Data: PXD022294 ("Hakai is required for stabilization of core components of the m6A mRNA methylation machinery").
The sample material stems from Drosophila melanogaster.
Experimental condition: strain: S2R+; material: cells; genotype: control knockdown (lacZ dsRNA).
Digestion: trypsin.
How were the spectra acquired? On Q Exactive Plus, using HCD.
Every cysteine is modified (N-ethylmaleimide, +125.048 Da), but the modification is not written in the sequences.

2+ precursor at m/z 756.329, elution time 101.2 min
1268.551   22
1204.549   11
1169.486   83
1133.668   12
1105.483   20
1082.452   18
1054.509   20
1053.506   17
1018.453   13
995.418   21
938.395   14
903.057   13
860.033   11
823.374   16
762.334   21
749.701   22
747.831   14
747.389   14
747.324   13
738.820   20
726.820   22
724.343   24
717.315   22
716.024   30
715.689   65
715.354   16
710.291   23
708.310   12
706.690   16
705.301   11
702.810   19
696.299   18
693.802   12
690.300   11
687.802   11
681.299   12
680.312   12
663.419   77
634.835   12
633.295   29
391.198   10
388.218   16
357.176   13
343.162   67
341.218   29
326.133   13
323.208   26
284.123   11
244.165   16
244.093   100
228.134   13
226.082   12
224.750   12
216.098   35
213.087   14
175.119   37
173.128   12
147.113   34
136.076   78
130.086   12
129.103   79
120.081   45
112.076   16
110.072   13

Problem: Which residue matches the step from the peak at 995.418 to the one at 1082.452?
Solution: They sit 87.034 apart, and that matches serine (S) (residue mass 87.032).

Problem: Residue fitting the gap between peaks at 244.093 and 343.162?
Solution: The gap comes to 99.069. The residue that fits is valine (V), residue mass 99.068.

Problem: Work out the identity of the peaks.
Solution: 175.119 = y1, 710.291 = y5, 823.374 = y6, 938.395 = y7, 995.418 = y8, 1082.452 = y9, 1169.486 = y10, 1268.551 = y11, 244.093 = b2, 343.162 = b3, 1018.453 = y9-CH4SO, 1105.483 = y10-CH4SO, 1204.549 = y11-CH4SO, 690.300 = y12-H2O²⁺, 226.082 = b2-H2O, 326.133 = b3-NH3, 216.098 = a2, 747.324 = p-H2O²⁺, 747.831 = p-H2O²⁺ isotope

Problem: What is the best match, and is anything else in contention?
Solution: NEVSSGDLSDM(+15.99)WR
Reliability: 90%

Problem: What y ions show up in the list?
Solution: y1, y5, y6, y7, y8, y9, y10 and y11.

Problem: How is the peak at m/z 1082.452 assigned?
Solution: The peak at m/z 1082.452 is the ion y9, which here means the last 9 residues (SGDLSDMWR), charge 1+.

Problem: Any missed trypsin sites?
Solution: Zero missed sites.